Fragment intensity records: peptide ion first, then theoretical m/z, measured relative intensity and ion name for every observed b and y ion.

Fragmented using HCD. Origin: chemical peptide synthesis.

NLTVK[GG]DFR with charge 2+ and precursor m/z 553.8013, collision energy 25
m/z 175.119 | intensity 30 | annotation y1
m/z 228.134 | intensity 300 | annotation b2
m/z 322.187 | intensity 270 | annotation y2
m/z 329.182 | intensity 100 | annotation b3
m/z 389.714 | intensity 20 | annotation y5++
m/z 428.250 | intensity 10 | annotation b4
m/z 437.214 | intensity 90 | annotation y3
m/z 440.238 | intensity 200 | annotation y6++
m/z 496.780 | intensity 170 | annotation y7++
m/z 670.388 | intensity 20 | annotation b5
m/z 679.352 | intensity 300 | annotation y4
m/z 778.421 | intensity 320 | annotation y5
m/z 785.415 | intensity 100 | annotation b6
m/z 879.468 | intensity 999 | annotation y6
m/z 932.484 | intensity 10 | annotation b7
m/z 992.552 | intensity 10 | annotation y7

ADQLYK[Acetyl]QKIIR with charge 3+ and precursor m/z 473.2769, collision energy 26
m/z 175.119 | intensity 70 | annotation y1
m/z 187.071 | intensity 210 | annotation b2
m/z 265.195 | intensity 10 | annotation y4++
m/z 288.203 | intensity 60 | annotation y2
m/z 315.130 | intensity 140 | annotation b3
m/z 329.224 | intensity 20 | annotation y5++
m/z 401.287 | intensity 80 | annotation y3
m/z 414.277 | intensity 310 | annotation y6++
m/z 428.214 | intensity 20 | annotation b4
m/z 495.808 | intensity 999 | annotation y7++
m/z 529.382 | intensity 70 | annotation y4
m/z 552.350 | intensity 789 | annotation y8++
m/z 616.380 | intensity 350 | annotation y9++
m/z 657.441 | intensity 120 | annotation y5
m/z 673.893 | intensity 340 | annotation y10++
m/z 827.546 | intensity 80 | annotation y6
m/z 990.609 | intensity 60 | annotation y7
m/z 1103.693 | intensity 20 | annotation y8

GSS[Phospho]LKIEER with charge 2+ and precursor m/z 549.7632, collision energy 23
m/z 145.061 | intensity 40 | annotation b2
m/z 175.119 | intensity 230 | annotation y1
m/z 304.162 | intensity 999 | annotation y2
m/z 312.059 | intensity 190 | annotation b3
m/z 394.237 | intensity 629 | annotation y6++
m/z 433.204 | intensity 240 | annotation y3
m/z 477.736 | intensity 480 | annotation y7++
m/z 521.252 | intensity 90 | annotation y8++
m/z 546.288 | intensity 579 | annotation y4
m/z 553.238 | intensity 80 | annotation b5
m/z 666.322 | intensity 120 | annotation b6
m/z 674.383 | intensity 390 | annotation y5
m/z 787.467 | intensity 599 | annotation y6
m/z 795.365 | intensity 629 | annotation b7
m/z 924.407 | intensity 120 | annotation b8

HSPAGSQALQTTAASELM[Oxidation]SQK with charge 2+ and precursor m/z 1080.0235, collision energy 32
m/z 147.113 | intensity 74 | annotation y1
m/z 225.098 | intensity 999 | annotation b2
m/z 362.203 | intensity 370 | annotation y3
m/z 393.188 | intensity 74 | annotation b4
m/z 450.210 | intensity 74 | annotation b5
m/z 509.239 | intensity 148 | annotation y4
m/z 537.242 | intensity 92 | annotation b6
m/z 622.323 | intensity 314 | annotation y5
m/z 665.300 | intensity 92 | annotation b7
m/z 736.337 | intensity 278 | annotation b8
m/z 751.365 | intensity 92 | annotation y6
m/z 838.398 | intensity 259 | annotation y7
m/z 849.421 | intensity 296 | annotation b9
m/z 909.435 | intensity 222 | annotation y8
m/z 967.978 | intensity 888 | annotation y19++
m/z 977.480 | intensity 389 | annotation b10
m/z 980.472 | intensity 240 | annotation y9
m/z 1011.494 | intensity 111 | annotation y20++
m/z 1078.528 | intensity 92 | annotation b11
m/z 1081.519 | intensity 240 | annotation y10
m/z 1182.567 | intensity 370 | annotation y11
m/z 1250.612 | intensity 130 | annotation b13
m/z 1310.626 | intensity 130 | annotation y12
m/z 1423.710 | intensity 130 | annotation y13

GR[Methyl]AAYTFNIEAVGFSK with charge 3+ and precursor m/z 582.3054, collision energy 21
m/z 147.113 | intensity 10 | annotation y1
m/z 234.145 | intensity 70 | annotation y2
m/z 317.669 | intensity 30 | annotation b6++
m/z 369.195 | intensity 30 | annotation y7++
m/z 370.220 | intensity 20 | annotation b4
m/z 381.213 | intensity 40 | annotation y3
m/z 391.203 | intensity 100 | annotation b7++
m/z 425.737 | intensity 140 | annotation y8++
m/z 438.235 | intensity 270 | annotation y4
m/z 448.225 | intensity 390 | annotation b8++
m/z 482.759 | intensity 150 | annotation y9++
m/z 504.767 | intensity 320 | annotation b9++
m/z 533.283 | intensity 90 | annotation b5
m/z 537.303 | intensity 230 | annotation y5
m/z 556.293 | intensity 50 | annotation y10++
m/z 569.288 | intensity 120 | annotation b10++
m/z 604.807 | intensity 100 | annotation b11++
m/z 608.340 | intensity 629 | annotation y6
m/z 634.331 | intensity 290 | annotation b6
m/z 654.341 | intensity 30 | annotation b12++
m/z 682.852 | intensity 30 | annotation b13++
m/z 737.383 | intensity 999 | annotation y7
m/z 756.386 | intensity 20 | annotation b14++
m/z 781.399 | intensity 290 | annotation b7
m/z 850.467 | intensity 270 | annotation y8
m/z 895.442 | intensity 519 | annotation b8
m/z 964.510 | intensity 220 | annotation y9
m/z 1008.526 | intensity 50 | annotation b9
m/z 1111.578 | intensity 20 | annotation y10

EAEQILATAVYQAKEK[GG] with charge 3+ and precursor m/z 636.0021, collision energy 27
m/z 201.087 | intensity 100 | annotation b2
m/z 261.156 | intensity 180 | annotation y1
m/z 330.130 | intensity 30 | annotation b3
m/z 359.198 | intensity 40 | annotation y5++
m/z 440.730 | intensity 240 | annotation y6++
m/z 458.188 | intensity 90 | annotation b4
m/z 490.264 | intensity 60 | annotation y7++
m/z 518.293 | intensity 250 | annotation y3
m/z 525.783 | intensity 50 | annotation y8++
m/z 571.272 | intensity 130 | annotation b5
m/z 576.306 | intensity 130 | annotation y9++
m/z 589.330 | intensity 609 | annotation y4
m/z 611.825 | intensity 220 | annotation y10++
m/z 668.367 | intensity 370 | annotation y11++
m/z 684.356 | intensity 80 | annotation b6
m/z 717.389 | intensity 430 | annotation y5
m/z 724.909 | intensity 180 | annotation y12++
m/z 755.393 | intensity 100 | annotation b7
m/z 788.938 | intensity 90 | annotation y13++
m/z 823.425 | intensity 80 | annotation b15++
m/z 853.460 | intensity 100 | annotation y14++
m/z 856.441 | intensity 70 | annotation b8
m/z 880.452 | intensity 999 | annotation y6
m/z 927.478 | intensity 110 | annotation b9
m/z 979.521 | intensity 270 | annotation y7
m/z 1026.547 | intensity 80 | annotation b10
m/z 1050.558 | intensity 130 | annotation y8
m/z 1151.605 | intensity 90 | annotation y9
m/z 1222.643 | intensity 80 | annotation y10

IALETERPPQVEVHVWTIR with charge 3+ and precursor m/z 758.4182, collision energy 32
m/z 175.119 | intensity 146 | annotation y1
m/z 185.128 | intensity 719 | annotation b2
m/z 298.213 | intensity 146 | annotation b3
m/z 389.251 | intensity 49 | annotation y3
m/z 406.232 | intensity 146 | annotation y6++
m/z 427.255 | intensity 37 | annotation b4
m/z 455.767 | intensity 85 | annotation y7++
m/z 520.288 | intensity 24 | annotation y8++
m/z 568.309 | intensity 37 | annotation b10++
m/z 569.822 | intensity 24 | annotation y9++
m/z 575.330 | intensity 280 | annotation y4
m/z 657.345 | intensity 24 | annotation b6
m/z 674.398 | intensity 280 | annotation y5
m/z 682.364 | intensity 61 | annotation b12++
m/z 730.904 | intensity 195 | annotation y12++
m/z 731.899 | intensity 85 | annotation b13++
m/z 800.428 | intensity 85 | annotation b14++
m/z 808.955 | intensity 146 | annotation y13++
m/z 811.457 | intensity 268 | annotation y6
m/z 813.446 | intensity 110 | annotation b7
m/z 849.962 | intensity 24 | annotation b15++
m/z 873.476 | intensity 183 | annotation y14++
m/z 910.526 | intensity 158 | annotation y7
m/z 924.000 | intensity 779 | annotation y15++
m/z 988.521 | intensity 987 | annotation y16++
m/z 993.526 | intensity 24 | annotation b17++
m/z 1039.568 | intensity 110 | annotation y8
m/z 1045.063 | intensity 999 | annotation y17++
m/z 1080.582 | intensity 865 | annotation y18++
m/z 1135.611 | intensity 37 | annotation b10
m/z 1138.637 | intensity 49 | annotation y9
m/z 1234.679 | intensity 24 | annotation b11
m/z 1363.748 | intensity 97 | annotation y11
m/z 1460.801 | intensity 73 | annotation y12
m/z 1462.790 | intensity 110 | annotation b13

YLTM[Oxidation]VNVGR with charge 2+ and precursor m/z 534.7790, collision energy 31
m/z 175.119 | intensity 80 | annotation y1
m/z 232.140 | intensity 130 | annotation y2
m/z 277.155 | intensity 340 | annotation b2
m/z 331.209 | intensity 60 | annotation y3
m/z 346.181 | intensity 50 | annotation y6++
m/z 378.202 | intensity 80 | annotation b3
m/z 396.705 | intensity 500 | annotation y7++
m/z 445.252 | intensity 310 | annotation y4
m/z 453.247 | intensity 120 | annotation y8++
m/z 525.238 | intensity 30 | annotation b4
m/z 544.320 | intensity 460 | annotation y5
m/z 624.306 | intensity 10 | annotation b5
m/z 691.356 | intensity 300 | annotation y6
m/z 792.403 | intensity 999 | annotation y7
m/z 905.487 | intensity 100 | annotation y8

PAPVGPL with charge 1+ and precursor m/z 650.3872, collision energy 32
m/z 132.102 | intensity 10 | annotation y1
m/z 169.097 | intensity 220 | annotation b2
m/z 229.155 | intensity 230 | annotation y2
m/z 266.150 | intensity 170 | annotation b3
m/z 286.176 | intensity 529 | annotation y3
m/z 365.218 | intensity 180 | annotation b4
m/z 385.245 | intensity 50 | annotation y4
m/z 422.240 | intensity 250 | annotation b5
m/z 482.297 | intensity 999 | annotation y5
m/z 553.334 | intensity 130 | annotation y6

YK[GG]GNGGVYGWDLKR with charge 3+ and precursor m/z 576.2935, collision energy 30
m/z 136.074 | intensity 969 | annotation immonium Y
m/z 175.119 | intensity 170 | annotation y1
m/z 208.653 | intensity 30 | annotation y3++
m/z 266.166 | intensity 30 | annotation y4++
m/z 303.214 | intensity 50 | annotation y2
m/z 317.651 | intensity 10 | annotation b5++
m/z 346.162 | intensity 30 | annotation b6++
m/z 359.206 | intensity 140 | annotation y5++
m/z 387.716 | intensity 310 | annotation y6++
m/z 406.208 | intensity 110 | annotation b2
m/z 416.298 | intensity 190 | annotation y3
m/z 463.230 | intensity 50 | annotation b3
m/z 469.248 | intensity 579 | annotation y7++
m/z 518.782 | intensity 50 | annotation y8++
m/z 531.325 | intensity 370 | annotation y4
m/z 547.293 | intensity 50 | annotation y9++
m/z 577.273 | intensity 20 | annotation b4
m/z 632.825 | intensity 30 | annotation y11++
m/z 634.294 | intensity 50 | annotation b5
m/z 661.336 | intensity 669 | annotation y12++
m/z 691.316 | intensity 490 | annotation b6
m/z 717.404 | intensity 290 | annotation y5
m/z 774.426 | intensity 999 | annotation y6
m/z 782.405 | intensity 170 | annotation y13++
m/z 790.384 | intensity 529 | annotation b7
m/z 937.489 | intensity 619 | annotation y7
m/z 953.448 | intensity 50 | annotation b8
m/z 1010.469 | intensity 50 | annotation b9
m/z 1036.557 | intensity 30 | annotation y8
m/z 1093.579 | intensity 20 | annotation y9
m/z 1150.600 | intensity 20 | annotation y10